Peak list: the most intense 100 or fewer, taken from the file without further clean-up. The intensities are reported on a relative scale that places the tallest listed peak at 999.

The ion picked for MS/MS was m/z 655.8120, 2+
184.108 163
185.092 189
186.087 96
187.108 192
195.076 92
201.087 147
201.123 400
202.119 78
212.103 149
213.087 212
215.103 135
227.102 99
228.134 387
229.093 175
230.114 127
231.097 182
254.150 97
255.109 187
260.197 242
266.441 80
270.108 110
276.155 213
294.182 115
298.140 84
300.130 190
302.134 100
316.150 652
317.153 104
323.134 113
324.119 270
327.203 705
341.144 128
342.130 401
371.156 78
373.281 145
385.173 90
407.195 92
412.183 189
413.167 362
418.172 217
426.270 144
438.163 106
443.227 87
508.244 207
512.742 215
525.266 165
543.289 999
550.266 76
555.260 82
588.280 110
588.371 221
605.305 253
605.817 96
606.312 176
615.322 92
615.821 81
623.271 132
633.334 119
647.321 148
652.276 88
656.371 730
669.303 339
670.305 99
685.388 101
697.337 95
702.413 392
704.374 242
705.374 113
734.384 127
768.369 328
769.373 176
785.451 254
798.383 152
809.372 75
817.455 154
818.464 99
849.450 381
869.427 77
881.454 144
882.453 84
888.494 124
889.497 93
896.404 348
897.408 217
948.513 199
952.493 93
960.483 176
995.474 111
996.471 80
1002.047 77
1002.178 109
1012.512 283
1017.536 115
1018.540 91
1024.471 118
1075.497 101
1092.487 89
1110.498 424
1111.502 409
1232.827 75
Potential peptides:
1. TVDVSSVDTMKE: secure
Formula: C53H91N13O23S
Error: +1.8 ppm
Bond coverage: 8 of 11
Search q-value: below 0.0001
Protein: NADH-quinone oxidoreductase subunit K (nuoK, Q8KEB6)
Protein's organism: Chlorobaculum tepidum
Labelled peaks: 276.155 = y2 | 407.195 = y3 | 508.244 = y4 | 623.271 = y5 | 809.372 = y7 | 896.404 = y8 | 995.474 = y9 | 1110.498 = y10 | 201.123 = b2 | 316.150 = b3 | 1092.487 = y10-H2O | 298.140 = b3-H2O | 317.153 = b3 M+1 | 897.408 = y8 M+1 | 996.471 = y9 M+1 | 1111.502 = y10 M+1
Likely interfering peptide: AGGNYM(ox)NSQLIK [z=2] - 186.087 = b3 | 260.197 = y2 | 300.130 = b4 | 373.281 = y3 | 588.371 = y5 | 702.413 = y6 | 849.450 = y7 | 1012.512 = y8

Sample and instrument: Organism(s): Chlorobaculum tepidum TLS. Recorded for this sample: material: whole cell lysate; time: 40 hours post incubation. The peptides come from proteins digested with trypsin. Fragmentation type: HCD.